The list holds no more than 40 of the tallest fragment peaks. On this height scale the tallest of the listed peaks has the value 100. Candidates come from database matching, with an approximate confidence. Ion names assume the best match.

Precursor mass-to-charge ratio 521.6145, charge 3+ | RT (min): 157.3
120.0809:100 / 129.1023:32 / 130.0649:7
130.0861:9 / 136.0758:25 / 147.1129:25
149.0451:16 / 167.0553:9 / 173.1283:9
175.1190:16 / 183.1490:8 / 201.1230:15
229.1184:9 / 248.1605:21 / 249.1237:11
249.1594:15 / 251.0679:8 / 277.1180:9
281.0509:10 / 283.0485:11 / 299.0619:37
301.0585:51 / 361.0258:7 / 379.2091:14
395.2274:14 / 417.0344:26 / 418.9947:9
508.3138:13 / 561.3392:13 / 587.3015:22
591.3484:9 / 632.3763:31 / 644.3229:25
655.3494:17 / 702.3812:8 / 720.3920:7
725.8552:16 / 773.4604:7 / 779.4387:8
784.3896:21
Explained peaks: 147.1129: y1 +K, 248.1605: y2 +T, 655.3494: y5 +MLY, 784.3896: y6 +E, 561.3392: b5, 632.3763: b6 +A, 779.4387: b7 +F, 129.1023: y1-H2O, 130.0861: y1-NH3, 120.0809: immonium F, 136.0758: immonium Y
Putative peptide: KYVIGAFEMLYTK
Probability correct: 99%
Mods: none; Formula: C75H115N15O19S; Cleavages seen: 6 of 12; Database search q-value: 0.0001; Residues the ladder does not order: K1-G5, M9-Y11

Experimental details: Sample details: organism: human gut microbiota; material: fecal microbes (stool). The digestion used trypsin. Instrument: Orbitrap Fusion, HCD.